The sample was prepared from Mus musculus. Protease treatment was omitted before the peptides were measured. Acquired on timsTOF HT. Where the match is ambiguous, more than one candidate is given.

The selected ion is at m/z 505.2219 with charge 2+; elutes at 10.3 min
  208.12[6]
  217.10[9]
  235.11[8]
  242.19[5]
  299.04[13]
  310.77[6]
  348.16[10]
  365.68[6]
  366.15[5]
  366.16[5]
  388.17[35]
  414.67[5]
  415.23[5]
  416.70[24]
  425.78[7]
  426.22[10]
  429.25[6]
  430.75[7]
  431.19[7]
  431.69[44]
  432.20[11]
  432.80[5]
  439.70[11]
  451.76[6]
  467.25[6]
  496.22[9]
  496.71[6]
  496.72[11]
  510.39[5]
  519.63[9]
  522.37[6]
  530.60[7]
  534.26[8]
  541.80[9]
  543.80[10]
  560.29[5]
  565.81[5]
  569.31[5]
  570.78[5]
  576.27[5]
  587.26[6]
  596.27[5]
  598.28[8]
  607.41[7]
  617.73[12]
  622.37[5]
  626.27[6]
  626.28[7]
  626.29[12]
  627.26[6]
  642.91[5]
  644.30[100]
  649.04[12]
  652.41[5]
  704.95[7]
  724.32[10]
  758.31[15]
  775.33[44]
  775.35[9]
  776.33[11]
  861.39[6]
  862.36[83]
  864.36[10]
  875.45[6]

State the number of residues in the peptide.
Its length is 9 residues.

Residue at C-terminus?
Methionine (M)

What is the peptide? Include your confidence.
FSMGSRGHM
Est. probability: 0.99
Competing matches: -

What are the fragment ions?
644.30 [y6] | 862.36 [y8] | 431.69 [y8++] | 775.33 [y7] | 388.17 [y7++] | 758.31 [y7-NH3] | 432.20 [MGSR internal] | 496.72 [precursor-H2O++ isotope] | 496.22 [precursor-H2O++] | 217.10 [b2-H2O] | 235.11 [b2] | 626.28 [y6-H2O] | 587.26 [y5] | 496.71 [precursor-NH3++] | 627.26 [y6-NH3] | 366.15 [b3]

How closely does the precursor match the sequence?
Calc. m/z 505.2208, error +2.3 ppm.

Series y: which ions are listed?
y5, y6, y7 and y8.

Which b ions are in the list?
b2 and b3.